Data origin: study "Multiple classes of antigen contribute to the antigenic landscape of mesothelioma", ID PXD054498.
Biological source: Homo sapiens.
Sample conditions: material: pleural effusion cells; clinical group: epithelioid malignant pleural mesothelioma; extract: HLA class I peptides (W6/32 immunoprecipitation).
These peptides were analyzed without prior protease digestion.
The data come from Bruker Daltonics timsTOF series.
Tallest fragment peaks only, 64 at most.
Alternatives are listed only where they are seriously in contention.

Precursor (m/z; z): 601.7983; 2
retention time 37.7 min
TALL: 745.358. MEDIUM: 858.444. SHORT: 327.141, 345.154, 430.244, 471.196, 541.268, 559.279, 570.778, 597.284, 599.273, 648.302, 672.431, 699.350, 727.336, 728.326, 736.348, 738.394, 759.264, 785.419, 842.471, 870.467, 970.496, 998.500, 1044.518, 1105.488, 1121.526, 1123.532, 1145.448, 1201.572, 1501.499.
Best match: GTWLPSRAEW 0.99
Theoretical neutral mass: 1201.5880 Da; Precursor mass error: -5.0 ppm; Bonds covered: 5 of 9; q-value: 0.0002; From protein: L-aminoadipate-semialdehyde dehydrogenase-phosphopantetheinyl transferase (AASDHPPT, Q9NRN7); Species: Homo sapiens
Peak assignments: b3-H2O+ = 327.141; b3+ = 345.154; internal-PSRAE = 541.268; y5+ = 648.302; y6-NH3+ = 728.326; y6+ = 745.358; y7+ = 858.444; a9+ = 970.496; b9+ = 998.500; y8+ = 1044.518